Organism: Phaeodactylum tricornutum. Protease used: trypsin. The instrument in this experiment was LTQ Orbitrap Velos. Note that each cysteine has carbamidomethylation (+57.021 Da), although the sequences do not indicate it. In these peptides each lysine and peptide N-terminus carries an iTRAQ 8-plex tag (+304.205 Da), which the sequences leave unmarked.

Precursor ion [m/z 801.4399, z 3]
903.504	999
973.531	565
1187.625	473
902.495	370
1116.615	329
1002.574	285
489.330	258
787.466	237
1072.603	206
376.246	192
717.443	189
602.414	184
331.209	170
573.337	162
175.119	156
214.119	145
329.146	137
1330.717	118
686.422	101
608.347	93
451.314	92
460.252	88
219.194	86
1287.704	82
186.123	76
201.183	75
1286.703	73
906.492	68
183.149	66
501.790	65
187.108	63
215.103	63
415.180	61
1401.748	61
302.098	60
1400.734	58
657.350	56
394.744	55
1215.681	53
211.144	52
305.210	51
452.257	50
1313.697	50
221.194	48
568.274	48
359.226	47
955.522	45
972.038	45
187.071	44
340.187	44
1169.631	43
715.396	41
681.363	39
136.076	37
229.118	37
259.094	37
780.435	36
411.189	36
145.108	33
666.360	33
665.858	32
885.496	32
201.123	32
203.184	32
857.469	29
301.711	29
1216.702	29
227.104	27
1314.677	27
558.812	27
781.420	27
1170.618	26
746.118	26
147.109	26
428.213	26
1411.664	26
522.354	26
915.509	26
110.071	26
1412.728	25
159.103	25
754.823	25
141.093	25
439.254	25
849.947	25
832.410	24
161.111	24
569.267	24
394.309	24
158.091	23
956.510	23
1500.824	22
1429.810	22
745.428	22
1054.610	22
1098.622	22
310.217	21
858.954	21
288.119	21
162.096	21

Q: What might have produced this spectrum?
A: ALLDADVNVDVADTLIEGVR - 0.99

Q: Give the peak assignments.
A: y_1-NH3 = 158.091; y_1 = 175.119; internal-VN-CO = 186.123; internal-DA = 187.071; internal-DV-CO = 187.108; internal-LD-CO = 201.123; internal-VN = 214.119; internal-DV = 215.103; internal-LD = 229.118; internal-ADT = 288.119; internal-DAD = 302.098; tag ion = 305.210; internal-DVN = 329.146; y_3 = 331.209; b_1 = 376.246; internal-LDAD = 415.180; internal-DVNV = 428.213; y_4 = 460.252; b_2 = 489.330; y_5 = 573.337; b_3 = 602.414; y_6 = 686.422; b_4 = 717.443; y_7 = 787.466; b_6-H2O = 885.496; y_8 = 902.495; b_6 = 903.504; y_9-H2O = 955.522; y_9-NH3 = 956.510; y_9 = 973.531; b_7 = 1002.574; y_10 = 1072.603; b_8-H2O = 1098.622; b_8 = 1116.615; y_11-H2O = 1169.631; y_11-NH3 = 1170.618; y_11 = 1187.625; b_9 = 1215.681; y_12 = 1286.703; y_12 iso1 = 1287.704; b_10-NH3 = 1313.697; b_10 = 1330.717; y_13 = 1400.734; y_13 iso1 = 1401.748; b_12 = 1500.824

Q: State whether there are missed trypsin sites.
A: Count: 0.

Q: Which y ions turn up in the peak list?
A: y1, y3, y4, y5, y6, y7, y8, y9, y10, y11, y12 and y13.

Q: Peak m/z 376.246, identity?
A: m/z 376.246 is labelled b_1, which refers to the first residue (A), charge 1+.

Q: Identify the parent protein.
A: Signal recognition particle SRP54 helical bundle domain-containing protein (PTTT1_LOCUS37616, A0A8J9X633), residues 16 to 35.